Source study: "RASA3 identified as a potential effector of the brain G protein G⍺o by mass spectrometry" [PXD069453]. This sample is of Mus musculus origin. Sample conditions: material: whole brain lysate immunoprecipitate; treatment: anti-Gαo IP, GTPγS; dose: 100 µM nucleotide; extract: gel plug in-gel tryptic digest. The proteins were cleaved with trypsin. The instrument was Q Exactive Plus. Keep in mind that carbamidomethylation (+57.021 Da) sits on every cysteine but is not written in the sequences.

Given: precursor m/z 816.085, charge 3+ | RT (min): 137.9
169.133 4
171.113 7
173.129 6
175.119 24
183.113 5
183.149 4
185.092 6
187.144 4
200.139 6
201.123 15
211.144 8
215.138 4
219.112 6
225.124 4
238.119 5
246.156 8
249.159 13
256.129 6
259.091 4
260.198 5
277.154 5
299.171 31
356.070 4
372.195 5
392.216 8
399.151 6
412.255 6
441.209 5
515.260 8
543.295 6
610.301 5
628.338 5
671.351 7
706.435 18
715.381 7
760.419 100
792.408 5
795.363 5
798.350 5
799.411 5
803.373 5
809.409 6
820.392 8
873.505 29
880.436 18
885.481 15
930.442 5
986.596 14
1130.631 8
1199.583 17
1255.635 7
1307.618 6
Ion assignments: 392.216 -> y4 | 760.419 -> y8 | 873.505 -> y9 +L | 986.596 -> y10 +I | 1130.631 -> y12 +GS | 792.408 -> y23+++ | 171.113 -> b2 +AV | 299.171 -> b3 +Q | 412.255 -> b4 +L | 543.295 -> b5 +M | 671.351 -> b6 +Q | 799.411 -> b7 +Q | 930.442 -> b8 +M | 372.195 -> y8-NH3++ | 173.129 -> int(SI-CO) | 183.113 -> int(SI-H2O) | 183.149 -> int(LP-CO) | 185.092 -> int(PS) | 201.123 -> int(SI) | 211.144 -> int(LP) | 238.119 -> int(PSA-H2O) | 256.129 -> int(PSA)
Potential peptides:
* AVQLMQQMANSNGSILPSALSASK, 99%
Theoretical neutral mass: 2445.2356 Da
Organism: Mus musculus
Order not fixed by the main ion series: A9-N12, G13-S14, P17-L20, S21-K24